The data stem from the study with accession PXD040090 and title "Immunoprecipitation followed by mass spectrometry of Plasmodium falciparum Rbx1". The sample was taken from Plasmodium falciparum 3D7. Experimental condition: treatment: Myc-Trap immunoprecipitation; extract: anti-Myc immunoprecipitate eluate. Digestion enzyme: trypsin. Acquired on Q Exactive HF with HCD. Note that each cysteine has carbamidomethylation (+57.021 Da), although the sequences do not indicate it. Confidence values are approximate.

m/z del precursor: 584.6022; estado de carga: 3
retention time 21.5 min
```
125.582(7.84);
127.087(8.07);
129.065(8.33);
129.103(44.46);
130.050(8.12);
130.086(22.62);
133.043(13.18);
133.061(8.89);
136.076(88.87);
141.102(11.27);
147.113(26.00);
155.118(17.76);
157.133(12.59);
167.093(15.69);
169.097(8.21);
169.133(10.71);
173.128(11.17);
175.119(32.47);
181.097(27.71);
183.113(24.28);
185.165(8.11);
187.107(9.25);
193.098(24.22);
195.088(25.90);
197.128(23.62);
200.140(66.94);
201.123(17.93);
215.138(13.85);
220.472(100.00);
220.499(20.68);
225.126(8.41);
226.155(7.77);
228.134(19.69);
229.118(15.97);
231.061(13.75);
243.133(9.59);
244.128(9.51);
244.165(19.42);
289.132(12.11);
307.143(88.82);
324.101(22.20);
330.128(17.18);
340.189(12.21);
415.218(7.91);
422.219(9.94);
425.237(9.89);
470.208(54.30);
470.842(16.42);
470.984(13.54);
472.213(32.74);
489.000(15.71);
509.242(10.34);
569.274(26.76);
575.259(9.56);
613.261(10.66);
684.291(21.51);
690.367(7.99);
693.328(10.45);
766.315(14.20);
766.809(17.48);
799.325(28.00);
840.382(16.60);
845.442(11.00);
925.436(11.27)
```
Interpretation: NIGHSTTELDDVYCK - 99%
Precursor mass error: +0.9 ppm
Cleavages seen: 10 of 14
Organism: Plasmodium falciparum
Observed mass: 1750.785 Da
Matched peaks: 147.113 y1, 307.143 y2, 470.208 y3, 569.274 y4, 684.291 y5, 799.325 y6, 228.134 b2, 422.219 b4, 509.242 b5, 840.382 b8, 129.103 y1-H2O, 130.086 y1-NH3, 289.132 y2-H2O, 693.328 b7-H2O, 200.140 a2, 330.128 DDV internal, 133.043 immonium C(cam), 136.076 immonium Y